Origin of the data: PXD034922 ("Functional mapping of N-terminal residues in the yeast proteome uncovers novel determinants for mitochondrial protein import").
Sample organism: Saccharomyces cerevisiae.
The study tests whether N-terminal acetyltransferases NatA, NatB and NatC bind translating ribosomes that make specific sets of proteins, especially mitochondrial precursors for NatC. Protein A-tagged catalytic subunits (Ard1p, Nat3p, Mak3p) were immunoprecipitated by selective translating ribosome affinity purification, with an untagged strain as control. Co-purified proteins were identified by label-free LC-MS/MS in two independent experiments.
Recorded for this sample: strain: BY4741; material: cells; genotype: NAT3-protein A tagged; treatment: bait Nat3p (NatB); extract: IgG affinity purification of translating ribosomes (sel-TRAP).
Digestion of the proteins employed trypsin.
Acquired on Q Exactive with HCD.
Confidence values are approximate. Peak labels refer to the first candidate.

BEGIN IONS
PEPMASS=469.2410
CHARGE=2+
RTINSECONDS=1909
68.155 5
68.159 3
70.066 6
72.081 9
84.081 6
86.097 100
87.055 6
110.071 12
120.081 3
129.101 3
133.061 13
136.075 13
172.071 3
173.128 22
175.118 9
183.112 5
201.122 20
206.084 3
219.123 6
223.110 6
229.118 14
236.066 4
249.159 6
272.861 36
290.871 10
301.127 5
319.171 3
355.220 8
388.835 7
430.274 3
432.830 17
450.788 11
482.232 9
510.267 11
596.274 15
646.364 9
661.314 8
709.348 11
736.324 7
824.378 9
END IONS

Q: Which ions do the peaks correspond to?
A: y1 (175.118), y3 (319.171), y4 (482.232), y5 (596.274), y7 (824.378), b2 (229.118), a2 (201.122), imm. L/I (86.097), imm. N (87.055), imm. Y (136.075)

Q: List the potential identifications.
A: {"IDINYSGR": "99%"}

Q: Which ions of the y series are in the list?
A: y1, y3, y4, y5 and y7.

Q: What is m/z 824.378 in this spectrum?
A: That's y7 at m/z 824.378, in other words the last 7 residues (DINYSGR), charge 1+.

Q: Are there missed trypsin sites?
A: No missed sites.